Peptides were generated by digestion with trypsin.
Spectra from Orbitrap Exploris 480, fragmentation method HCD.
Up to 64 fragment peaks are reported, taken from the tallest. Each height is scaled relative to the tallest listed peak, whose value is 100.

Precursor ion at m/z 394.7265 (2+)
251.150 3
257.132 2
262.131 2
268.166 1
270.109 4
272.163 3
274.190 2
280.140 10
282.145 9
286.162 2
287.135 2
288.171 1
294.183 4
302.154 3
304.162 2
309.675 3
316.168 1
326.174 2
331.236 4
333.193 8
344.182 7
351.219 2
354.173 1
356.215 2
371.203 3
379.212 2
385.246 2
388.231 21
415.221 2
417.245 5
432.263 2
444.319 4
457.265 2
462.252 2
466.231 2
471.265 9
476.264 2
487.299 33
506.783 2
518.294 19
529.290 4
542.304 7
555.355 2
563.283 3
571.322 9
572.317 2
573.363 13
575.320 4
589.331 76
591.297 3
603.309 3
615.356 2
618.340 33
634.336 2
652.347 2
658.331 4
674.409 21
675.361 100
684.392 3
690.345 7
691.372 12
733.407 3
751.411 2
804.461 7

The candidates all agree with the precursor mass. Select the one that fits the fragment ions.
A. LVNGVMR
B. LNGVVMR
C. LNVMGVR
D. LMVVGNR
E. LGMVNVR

Option E.

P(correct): 98%
Peaks accounted for: y2+ 274.190, y3+ 388.231, y4+ 487.299, y5+ 618.340, y5++ 309.675, y6+ 675.361, b3+ 302.154, y3-NH3+ 371.203, y6-NH3+ 658.331